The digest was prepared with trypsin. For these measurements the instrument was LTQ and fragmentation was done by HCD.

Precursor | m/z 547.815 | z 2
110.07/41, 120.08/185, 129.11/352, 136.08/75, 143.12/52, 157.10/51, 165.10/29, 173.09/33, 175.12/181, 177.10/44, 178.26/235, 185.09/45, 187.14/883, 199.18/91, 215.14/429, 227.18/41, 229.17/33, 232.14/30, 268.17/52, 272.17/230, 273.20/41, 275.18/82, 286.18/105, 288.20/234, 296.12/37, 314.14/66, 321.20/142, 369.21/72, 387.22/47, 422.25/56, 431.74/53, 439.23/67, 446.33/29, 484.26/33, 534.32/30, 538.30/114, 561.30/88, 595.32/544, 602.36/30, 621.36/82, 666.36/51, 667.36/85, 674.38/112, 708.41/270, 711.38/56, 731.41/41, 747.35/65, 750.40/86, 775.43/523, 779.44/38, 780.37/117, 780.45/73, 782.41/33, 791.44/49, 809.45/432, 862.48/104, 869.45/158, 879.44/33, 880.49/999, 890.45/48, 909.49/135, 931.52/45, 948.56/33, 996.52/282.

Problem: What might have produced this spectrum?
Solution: {"TLATLGVTYR": "secure"}

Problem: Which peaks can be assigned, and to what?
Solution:
| m/z | ion |
|---|---|
| 136.08 | immonium Y |
| 157.10 | GV internal |
| 173.09 | AT internal |
| 175.12 | y1 |
| 187.14 | a2 |
| 215.14 | b2 |
| 268.17 | b3-H2O |
| 286.18 | b3 |
| 369.21 | b4-H2O |
| 387.22 | b4 |
| 431.74 | y8-H2O 2+ |
| 439.23 | y3 |
| 538.30 | y4 |
| 595.32 | y5 |
| 708.41 | y6 |
| 791.44 | y7-H2O |
| 809.45 | y7 |
| 862.48 | y8-H2O |
| 880.49 | y8 |